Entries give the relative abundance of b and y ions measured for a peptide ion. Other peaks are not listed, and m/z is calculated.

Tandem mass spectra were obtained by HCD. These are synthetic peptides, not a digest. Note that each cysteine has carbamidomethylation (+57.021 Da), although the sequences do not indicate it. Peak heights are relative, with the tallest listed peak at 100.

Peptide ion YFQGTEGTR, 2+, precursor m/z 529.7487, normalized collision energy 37
  175.119   15 = y1
  276.167   2 = y2
  282.143   1 = y5^2
  311.139   10 = b2
  333.188   37 = y3
  439.198   2 = b3
  462.231   12 = y4
  563.278   13 = y5
  620.300   100 = y6
  748.358   86 = y7
  895.427   21 = y8

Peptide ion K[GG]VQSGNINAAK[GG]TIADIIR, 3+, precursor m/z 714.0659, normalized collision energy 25
  175.119   12 = y1
  288.203   7 = y2
  342.214   32 = b2
  364.688   2 = b6^2
  401.287   13 = y3
  421.230   3 = b7^2
  470.272   19 = b3
  478.251   10 = b8^2
  513.770   23 = b9^2
  516.314   20 = y4
  522.314   27 = y8^2
  549.289   4 = b10^2
  557.304   5 = b4
  557.833   21 = y9^2
  587.351   51 = y5
  593.351   16 = y10^2
  650.373   13 = y11^2
  670.357   31 = b11^2
  700.435   42 = y6
  706.915   6 = y12^2
  720.881   15 = b12^2
  728.369   15 = b6
  763.936   4 = y13^2
  777.423   8 = b13^2
  792.447   11 = y14^2
  801.483   100 = y7
  812.942   6 = b14^2
  835.963   25 = y15^2
  841.453   17 = b7
  870.455   7 = b15^2
  899.992   44 = y16^2
  926.997   4 = b16^2
  949.526   8 = y17^2
  955.496   14 = b8
  983.539   4 = b17^2
  1026.533   14 = b9
  1043.621   32 = y8
  1097.570   19 = b10
  1114.658   25 = y9
  1185.695   9 = y10
  1299.738   7 = y11

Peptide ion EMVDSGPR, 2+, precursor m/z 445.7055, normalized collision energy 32
  175.119   5 = y1
  261.090   11 = b2
  272.172   5 = y2
  315.664   2 = y6^2
  329.193   19 = y3
  381.184   2 = y7^2
  416.225   82 = y4
  531.252   100 = y5
  630.321   57 = y6
  761.361   4 = y7

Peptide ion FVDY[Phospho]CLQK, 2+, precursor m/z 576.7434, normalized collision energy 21
  147.113   7 = y1
  247.144   36 = b2
  275.171   3 = y2
  362.171   5 = b3
  453.675   2 = y6^2
  503.209   10 = y7^2
  548.286   3 = y4
  605.201   2 = b4
  791.316   8 = y5
  878.315   2 = b6
  906.343   100 = y6
  1005.411   7 = y7
  1006.374   6 = b7

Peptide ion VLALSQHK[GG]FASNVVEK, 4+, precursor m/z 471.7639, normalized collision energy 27
  147.113   18 = y1
  213.160   32 = b2
  276.155   13 = y2
  284.197   7 = b3
  375.224   23 = y3
  447.240   2 = y8^2
  474.292   10 = y4
  496.592   9 = y12^3
  534.286   16 = y13^3
  557.965   33 = y14^3
  568.309   9 = y9^2
  588.335   10 = y5
  595.660   19 = y15^3
  636.838   18 = y10^2
  675.367   20 = y6
  700.868   4 = y11^2
  705.878   4 = b12^2
  744.384   100 = y12^2
  746.404   18 = y7
  755.412   3 = b13^2
  800.926   42 = y13^2
  836.444   18 = y14^2
  893.473   11 = y8
  1135.611   3 = y9

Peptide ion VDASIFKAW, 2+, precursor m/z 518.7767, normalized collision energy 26
  205.097   20 = y1
  215.103   100 = b2
  276.134   11 = y2
  286.140   32 = b3
  332.694   4 = y5^2
  373.172   16 = b4
  376.211   1 = y6^2
  404.229   20 = y3
  411.729   8 = y7^2
  469.243   4 = y8^2
  486.256   7 = b5
  551.298   78 = y4
  633.324   2 = b6
  664.382   43 = y5
  751.414   56 = y6
  761.419   3 = b7
  822.451   84 = y7
  832.456   16 = b8
  937.478   47 = y8

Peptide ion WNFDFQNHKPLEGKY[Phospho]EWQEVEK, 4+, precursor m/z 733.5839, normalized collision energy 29
  147.113   15 = y1
  276.155   11 = y2
  301.130   32 = b2
  375.224   10 = y3
  448.198   2 = b3
  504.266   8 = y4
  572.262   6 = y13^3
  614.961   3 = y14^3
  632.325   9 = y5
  659.789   4 = y9^2
  688.300   26 = y10^2
  698.661   4 = y16^3
  741.347   4 = y17^3
  752.821   4 = y11^2
  778.868   2 = b12^2
  790.370   25 = y18^3
  809.363   6 = y12^2
  818.404   10 = y6
  828.713   51 = y19^3
  838.352   2 = b6
  857.890   69 = y13^2
  877.735   100 = y20^3
  915.750   66 = y21^3
  921.937   12 = y14^2
  929.074   20 = b21^3
  947.447   7 = y7
  990.467   7 = y15^2
  1047.488   9 = y16^2
  1185.052   4 = y18^2
  1190.477   7 = y8
  1242.565   3 = y19^2
  1375.593   4 = y10

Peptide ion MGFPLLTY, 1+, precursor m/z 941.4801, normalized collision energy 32
  182.081   16 = y1
  189.069   16 = b2
  283.129   45 = y2
  336.138   77 = b3
  396.213   20 = y3
  433.190   49 = b4
  546.274   79 = b5
  606.350   100 = y5
  659.359   43 = b6